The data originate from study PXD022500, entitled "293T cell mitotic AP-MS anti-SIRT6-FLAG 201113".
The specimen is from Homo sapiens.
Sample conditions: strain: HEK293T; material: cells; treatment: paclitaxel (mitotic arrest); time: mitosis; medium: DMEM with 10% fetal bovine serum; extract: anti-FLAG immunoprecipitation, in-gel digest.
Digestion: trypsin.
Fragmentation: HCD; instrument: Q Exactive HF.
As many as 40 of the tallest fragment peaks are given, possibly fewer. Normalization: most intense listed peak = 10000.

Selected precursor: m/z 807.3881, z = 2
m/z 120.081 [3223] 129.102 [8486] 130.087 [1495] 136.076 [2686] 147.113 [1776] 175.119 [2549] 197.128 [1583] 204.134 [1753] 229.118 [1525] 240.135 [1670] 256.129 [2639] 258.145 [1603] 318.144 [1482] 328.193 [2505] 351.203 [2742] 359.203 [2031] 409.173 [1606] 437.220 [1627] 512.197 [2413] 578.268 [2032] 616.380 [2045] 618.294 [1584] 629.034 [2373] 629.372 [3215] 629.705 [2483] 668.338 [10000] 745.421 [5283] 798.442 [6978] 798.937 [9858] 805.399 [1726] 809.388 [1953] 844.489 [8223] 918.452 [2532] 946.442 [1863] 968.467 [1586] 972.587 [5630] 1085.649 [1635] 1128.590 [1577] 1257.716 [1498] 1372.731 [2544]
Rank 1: [Formyl]-INFDKYHPGYFGK, 90%
PTMs: formylation on the N-terminus | Chemical formula: C78H104N18O20 | Monoisotopic mass: 1612.7674 Da | Explained intensity: 38% | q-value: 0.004 | Source protein: Large ribosomal subunit protein uL15 (RPL27A, P46776) | Residues: 43-55 | Neutral mass: 1612.762 Da | Residues the ladder does not order: I1-N2, F3-K5, P8-Y10
Ions assigned:
120.08,Imm-F
129.10,y_1-H2O
130.09,y_1-NH3
136.08,Imm-Y
147.11,y_1
204.13,y_2
256.13,b_2
318.14,int PGY
351.20,y_3
668.34,y_6
805.40,y_7
809.39,b_6
918.45,a_7
946.44,b_7
968.47,y_8